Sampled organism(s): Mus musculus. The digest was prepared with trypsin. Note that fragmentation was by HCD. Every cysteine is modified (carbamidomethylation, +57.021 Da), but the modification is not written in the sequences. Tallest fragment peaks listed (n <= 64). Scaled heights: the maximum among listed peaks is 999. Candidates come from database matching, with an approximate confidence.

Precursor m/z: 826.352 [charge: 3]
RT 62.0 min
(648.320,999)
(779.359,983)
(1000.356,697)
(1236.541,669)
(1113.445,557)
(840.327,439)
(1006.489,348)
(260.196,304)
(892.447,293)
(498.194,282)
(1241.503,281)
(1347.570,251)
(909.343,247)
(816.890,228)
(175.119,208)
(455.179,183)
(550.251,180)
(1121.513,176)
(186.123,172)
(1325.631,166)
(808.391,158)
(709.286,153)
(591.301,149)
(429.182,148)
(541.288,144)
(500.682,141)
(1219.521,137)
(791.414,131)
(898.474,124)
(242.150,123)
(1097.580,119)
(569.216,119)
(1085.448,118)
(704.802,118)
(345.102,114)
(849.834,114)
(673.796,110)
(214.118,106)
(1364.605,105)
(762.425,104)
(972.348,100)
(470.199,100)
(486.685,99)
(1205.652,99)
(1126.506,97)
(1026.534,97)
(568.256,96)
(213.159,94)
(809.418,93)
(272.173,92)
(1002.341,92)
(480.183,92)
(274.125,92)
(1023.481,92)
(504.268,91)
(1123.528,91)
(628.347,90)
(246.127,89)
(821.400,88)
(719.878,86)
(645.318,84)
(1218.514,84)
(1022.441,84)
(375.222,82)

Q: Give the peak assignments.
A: [(648.32, "y6"), (779.36, "y7"), (1000.36, "b9"), (1236.54, "y11"), (1113.45, "b10"), (840.33, "b8"), (1006.49, "y9"), (260.20, "y2"), (892.45, "y8"), (498.19, "b5"), (1241.50, "b11"), (1347.57, "y12-NH3"), (1121.51, "y10"), (709.29, "b7"), (591.30, "y5"), (500.68, "b9(2+)"), (1219.52, "y11-NH3"), (242.15, "int(LQ)"), (1085.45, "a10"), (345.10, "int(N[+0.9840]DN)"), (849.83, "b15(2+)"), (673.80, "y12-H2O(2+)"), (1364.61, "y12"), (470.20, "a5"), (480.18, "b5-H2O"), (504.27, "y4"), (1218.51, "y11-H2O"), (375.22, "y3")]

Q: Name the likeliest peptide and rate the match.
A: DGTSHPNMCLQN[+0.9840]DNLMGSEDLK (0.98)

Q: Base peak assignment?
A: m/z 648.320 is y6: the last 6 residues (GSEDLK), charge 1+.

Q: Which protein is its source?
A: Pyrethroid hydrolase Ces2e (Ces2e, Q8BK48), residues 87 to 108.

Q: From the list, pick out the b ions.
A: b5, b7, b8, b9, b10, b11 and b15.